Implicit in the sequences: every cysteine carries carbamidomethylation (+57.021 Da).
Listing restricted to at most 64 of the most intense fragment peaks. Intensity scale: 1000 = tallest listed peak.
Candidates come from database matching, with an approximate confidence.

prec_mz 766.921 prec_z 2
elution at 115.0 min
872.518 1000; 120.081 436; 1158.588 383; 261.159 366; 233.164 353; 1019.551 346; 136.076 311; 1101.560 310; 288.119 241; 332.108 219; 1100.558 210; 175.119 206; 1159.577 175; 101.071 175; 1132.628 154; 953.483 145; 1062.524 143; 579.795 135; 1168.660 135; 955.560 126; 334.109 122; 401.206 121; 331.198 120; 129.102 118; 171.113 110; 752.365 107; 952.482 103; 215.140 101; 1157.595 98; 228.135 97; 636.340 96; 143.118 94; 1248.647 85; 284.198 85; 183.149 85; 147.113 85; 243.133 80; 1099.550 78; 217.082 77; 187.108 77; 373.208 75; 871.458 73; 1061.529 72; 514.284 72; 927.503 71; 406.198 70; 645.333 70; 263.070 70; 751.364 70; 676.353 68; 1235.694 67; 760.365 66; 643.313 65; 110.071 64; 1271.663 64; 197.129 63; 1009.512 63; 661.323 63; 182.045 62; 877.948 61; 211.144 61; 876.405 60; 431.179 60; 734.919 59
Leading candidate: TADLLM(+15.99)PLSLTSVR (strong)
PTMs: oxidation on M6 | Formula: C66H117N17O22S | Calculated monoisotopic mass: 1531.8280 Da | Explained intensity: 29% | Bond coverage: 6 of 13 | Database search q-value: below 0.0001 | Order taken from the database: T1-D3, P7-L8, S9-V13
Ions assigned:
y1	175.119
y8	872.518
y9	1019.551
y10	1132.628
b3	288.119
b4	401.206
b5	514.284
b6	661.323
b8	871.458
y9-CH4SO	955.560
b6-H2O	643.313
a4	373.208
p-CH4SO 2+	734.919

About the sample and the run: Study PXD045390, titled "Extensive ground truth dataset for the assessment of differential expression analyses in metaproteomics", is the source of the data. Peptides were produced with trypsin as the protease. Instrument and fragmentation method: Orbitrap Exploris 480, HCD.